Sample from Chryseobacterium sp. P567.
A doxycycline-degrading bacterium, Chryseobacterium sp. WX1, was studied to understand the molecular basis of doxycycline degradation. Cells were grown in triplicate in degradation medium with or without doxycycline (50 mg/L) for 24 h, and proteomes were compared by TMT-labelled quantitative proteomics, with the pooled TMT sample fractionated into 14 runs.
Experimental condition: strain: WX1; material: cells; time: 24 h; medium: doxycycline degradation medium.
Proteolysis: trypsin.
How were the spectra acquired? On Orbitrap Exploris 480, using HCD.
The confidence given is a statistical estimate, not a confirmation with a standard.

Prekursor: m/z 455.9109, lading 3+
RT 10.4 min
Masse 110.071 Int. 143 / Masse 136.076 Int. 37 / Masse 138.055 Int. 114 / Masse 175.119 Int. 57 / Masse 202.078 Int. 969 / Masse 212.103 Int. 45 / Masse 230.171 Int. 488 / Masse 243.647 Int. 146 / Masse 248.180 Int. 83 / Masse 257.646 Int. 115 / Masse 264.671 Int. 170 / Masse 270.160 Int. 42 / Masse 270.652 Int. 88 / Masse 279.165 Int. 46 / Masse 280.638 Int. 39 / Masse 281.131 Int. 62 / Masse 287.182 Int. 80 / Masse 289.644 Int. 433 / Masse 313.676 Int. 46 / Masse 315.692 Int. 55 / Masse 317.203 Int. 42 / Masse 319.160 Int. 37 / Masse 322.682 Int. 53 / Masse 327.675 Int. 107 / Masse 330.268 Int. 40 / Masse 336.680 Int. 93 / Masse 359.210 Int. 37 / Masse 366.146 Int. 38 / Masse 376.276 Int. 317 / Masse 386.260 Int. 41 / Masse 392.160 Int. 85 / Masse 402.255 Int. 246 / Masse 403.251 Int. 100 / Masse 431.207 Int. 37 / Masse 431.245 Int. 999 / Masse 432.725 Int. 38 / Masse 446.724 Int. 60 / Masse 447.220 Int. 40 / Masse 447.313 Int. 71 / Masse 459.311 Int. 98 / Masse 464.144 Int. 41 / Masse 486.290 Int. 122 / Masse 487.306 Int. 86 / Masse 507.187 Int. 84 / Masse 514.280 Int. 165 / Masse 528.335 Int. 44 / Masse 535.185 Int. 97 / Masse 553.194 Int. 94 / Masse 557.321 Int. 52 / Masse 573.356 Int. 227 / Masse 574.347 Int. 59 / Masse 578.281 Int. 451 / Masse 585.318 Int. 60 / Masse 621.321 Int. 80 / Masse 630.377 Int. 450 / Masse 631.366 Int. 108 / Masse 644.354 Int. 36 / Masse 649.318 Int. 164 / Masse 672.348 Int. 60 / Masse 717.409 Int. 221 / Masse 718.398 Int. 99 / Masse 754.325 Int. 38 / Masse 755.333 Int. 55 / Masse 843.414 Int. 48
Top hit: [+229.1629]-SNM[+15.9949]ASGNT[-18.0106]K[+229.1629]
Conf.: 90%
Modifications: a TMT 6/10/11-plex tag on the N-terminus, oxidation on M3, dehydration on T8 and a TMT 6/10/11-plex tag on K9
Calculated monoisotopic mass: 1364.7124 Da
Intensity explained: 47%
Neutral mass: 1364.711 Da
Residues whose order the peaks leave open: none
Matched peaks: whole tag at 230.171, y3++ at 287.182, y4++ at 315.692, b1 at 317.203, y5++ at 359.210, y1 at 376.276, a2 at 403.251, b2 at 431.245, y2 at 459.311, b3-CH4SO at 514.280, y3 at 573.356, b3 at 578.281, b4-CH4SO at 585.318, a4 at 621.321, y4 at 630.377, b4 at 649.318, b5-CH4SO at 672.348, y5 at 717.409, b7-CH4SO at 843.414